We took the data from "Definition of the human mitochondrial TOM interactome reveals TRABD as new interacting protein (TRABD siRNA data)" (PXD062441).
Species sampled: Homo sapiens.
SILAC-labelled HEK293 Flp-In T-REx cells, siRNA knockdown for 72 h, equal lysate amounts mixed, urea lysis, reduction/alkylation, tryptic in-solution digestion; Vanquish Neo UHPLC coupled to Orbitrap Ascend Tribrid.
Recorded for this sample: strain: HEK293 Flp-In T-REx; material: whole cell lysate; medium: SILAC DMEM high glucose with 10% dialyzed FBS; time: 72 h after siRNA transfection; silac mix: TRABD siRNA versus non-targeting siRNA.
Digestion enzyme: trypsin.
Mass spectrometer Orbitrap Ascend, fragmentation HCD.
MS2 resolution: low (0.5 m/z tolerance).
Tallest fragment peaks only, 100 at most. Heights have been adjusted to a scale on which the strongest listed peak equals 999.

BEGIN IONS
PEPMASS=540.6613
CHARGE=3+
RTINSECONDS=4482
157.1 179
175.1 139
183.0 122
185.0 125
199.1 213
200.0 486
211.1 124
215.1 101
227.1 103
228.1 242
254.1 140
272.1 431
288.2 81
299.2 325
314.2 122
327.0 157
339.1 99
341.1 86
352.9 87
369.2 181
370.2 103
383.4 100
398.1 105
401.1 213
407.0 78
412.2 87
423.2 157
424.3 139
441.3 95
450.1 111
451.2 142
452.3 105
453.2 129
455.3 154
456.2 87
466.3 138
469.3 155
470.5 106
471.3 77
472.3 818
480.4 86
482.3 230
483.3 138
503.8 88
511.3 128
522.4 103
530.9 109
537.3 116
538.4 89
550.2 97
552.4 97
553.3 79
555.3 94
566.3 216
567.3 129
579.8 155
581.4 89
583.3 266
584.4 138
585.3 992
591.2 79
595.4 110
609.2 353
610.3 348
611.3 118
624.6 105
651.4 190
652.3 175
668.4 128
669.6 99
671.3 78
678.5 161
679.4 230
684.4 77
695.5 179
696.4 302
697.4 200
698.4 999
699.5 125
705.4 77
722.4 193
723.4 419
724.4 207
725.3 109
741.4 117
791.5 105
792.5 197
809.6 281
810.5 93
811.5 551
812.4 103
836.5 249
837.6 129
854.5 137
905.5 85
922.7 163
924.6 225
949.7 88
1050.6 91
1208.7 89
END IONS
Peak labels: 185.0: y1, 272.1: y2, 401.1: y3, 472.3: y4, 585.3: y5, 698.4: y6, 811.5: y7, 924.6: y8, 1208.7: y12, 228.1: b2, 299.2: b3, 412.2: b4, 469.3: b5, 583.3: b7, 696.4: b8, 809.6: b9, 254.1: y2-H2O, 211.1: b2-NH3, 791.5: b9-H2O, 200.0: a2, 441.3: a5, 699.5: y6 M+1, 810.5: b9 M+1, 812.4: y7 M+1
Match: NLALGGGLLLLLAESR[+10.0083]
Assignment confidence: firm, 99%
Mods: a heavy SILAC label on R16; Elemental formula: C66[13C]6H128N16[15N]4O21; Monoisotopic mass: 1618.9646 Da; Explained intensity: 41%; Bonds covered: 13 of 15; Protein match: Surfeit locus protein 4 (SURF4, O15260); Location: 120-135